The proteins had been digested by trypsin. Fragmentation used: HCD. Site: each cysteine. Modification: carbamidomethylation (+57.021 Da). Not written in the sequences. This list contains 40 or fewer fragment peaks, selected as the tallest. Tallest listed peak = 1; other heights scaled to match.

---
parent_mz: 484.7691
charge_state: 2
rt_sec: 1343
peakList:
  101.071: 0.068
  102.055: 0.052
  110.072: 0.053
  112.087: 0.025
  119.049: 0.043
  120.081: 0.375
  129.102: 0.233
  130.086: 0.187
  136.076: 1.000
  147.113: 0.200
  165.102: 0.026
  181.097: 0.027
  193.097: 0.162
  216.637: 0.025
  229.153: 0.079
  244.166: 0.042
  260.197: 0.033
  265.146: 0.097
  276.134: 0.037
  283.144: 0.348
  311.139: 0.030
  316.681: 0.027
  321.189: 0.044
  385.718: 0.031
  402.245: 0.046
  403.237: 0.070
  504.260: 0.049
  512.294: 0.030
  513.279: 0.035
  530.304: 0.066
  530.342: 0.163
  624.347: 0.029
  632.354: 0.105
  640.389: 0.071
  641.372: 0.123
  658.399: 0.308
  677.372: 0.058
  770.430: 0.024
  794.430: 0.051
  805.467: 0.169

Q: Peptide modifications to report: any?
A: Nope.

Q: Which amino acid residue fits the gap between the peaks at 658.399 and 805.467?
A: With a residue mass of 147.068, phenylalanine (F) matches the gap of 147.068.

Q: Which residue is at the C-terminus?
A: Lysine, i.e. K.

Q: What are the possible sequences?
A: YFQGRGLK
P(correct): 99%
Other possibilities: none in contention

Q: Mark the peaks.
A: 136.076 imm. Y, 120.081 imm. F, 283.144 a2, 658.399 y6, 129.102 y1-H2O, 147.113 y1, 130.086 y1-NH3, 805.467 y7, 530.342 y5, 641.372 y6-NH3, 403.237 y7²⁺, 101.071 imm. Q, 321.189 y6-NH3²⁺, 276.134 internal FQ, 260.197 y2, 311.139 b2, 112.087 imm. R-NH3

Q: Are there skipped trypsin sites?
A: Cleavage was missed after R5, for a total of 1.

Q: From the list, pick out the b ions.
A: b2.

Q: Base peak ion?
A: That's imm. Y at m/z 136.076, in other words the immonium ion of tyrosine.

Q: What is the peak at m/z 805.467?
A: The m/z 805.467 peak is y7, meaning the last 7 residues (FQGRGLK), charge 1+.